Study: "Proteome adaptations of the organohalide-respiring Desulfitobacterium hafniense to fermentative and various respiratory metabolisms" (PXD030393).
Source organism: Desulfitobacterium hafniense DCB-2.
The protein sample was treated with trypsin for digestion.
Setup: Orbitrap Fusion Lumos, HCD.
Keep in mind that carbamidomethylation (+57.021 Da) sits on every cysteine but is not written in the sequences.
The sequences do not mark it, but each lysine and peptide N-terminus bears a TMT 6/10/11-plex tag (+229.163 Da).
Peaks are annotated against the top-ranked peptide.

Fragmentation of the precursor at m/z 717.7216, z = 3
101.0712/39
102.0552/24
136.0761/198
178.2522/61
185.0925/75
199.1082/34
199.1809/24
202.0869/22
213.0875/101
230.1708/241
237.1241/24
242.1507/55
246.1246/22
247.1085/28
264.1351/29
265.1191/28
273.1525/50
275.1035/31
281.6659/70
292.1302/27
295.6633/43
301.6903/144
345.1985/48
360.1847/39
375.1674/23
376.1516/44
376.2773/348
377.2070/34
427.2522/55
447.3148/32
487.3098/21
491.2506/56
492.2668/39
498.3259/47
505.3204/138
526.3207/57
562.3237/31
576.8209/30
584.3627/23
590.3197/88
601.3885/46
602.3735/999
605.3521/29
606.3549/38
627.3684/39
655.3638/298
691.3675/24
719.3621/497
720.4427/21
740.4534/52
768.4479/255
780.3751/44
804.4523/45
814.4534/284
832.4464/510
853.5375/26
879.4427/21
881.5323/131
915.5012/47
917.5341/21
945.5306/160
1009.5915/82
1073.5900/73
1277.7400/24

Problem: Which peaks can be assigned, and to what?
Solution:
376.2773: y1
505.3204: y2
602.3735: y3
301.6903: y3^2
814.4534: y5
915.5012: y6
377.2070: b1
491.2506: b2
590.3197: b3
719.3621: b4
832.4464: b5
945.5306: b6
1073.5900: b7
487.3098: y2-H2O
584.3627: y3-H2O
427.2522: b2-CH4SO
526.3207: b3-CH4SO
655.3638: b4-CH4SO
768.4479: b5-CH4SO
881.5323: b6-CH4SO
1009.5915: b7-CH4SO
562.3237: a3
691.3675: a4
804.4523: a5
917.5341: a6
185.0925: internal PD-CO
199.1082: internal TP
213.0875: internal PD
237.1241: internal YT-CO
242.1507: internal IQ
247.1085: internal YT-H2O
264.1351: internal QY-CO
265.1191: internal YT
292.1302: internal QY
101.0712: imm(Q)
102.0552: imm(E)
136.0761: imm(Y)
230.1708: intact tag

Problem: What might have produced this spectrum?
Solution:
1. M[+15.9949]NVELIQYTPDPEK [very high, 99%]

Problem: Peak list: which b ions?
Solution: b1, b2, b3, b4, b5, b6 and b7.

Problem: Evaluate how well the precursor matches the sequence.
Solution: The calculated value is m/z 717.7184, and the resulting error is +4.4 ppm.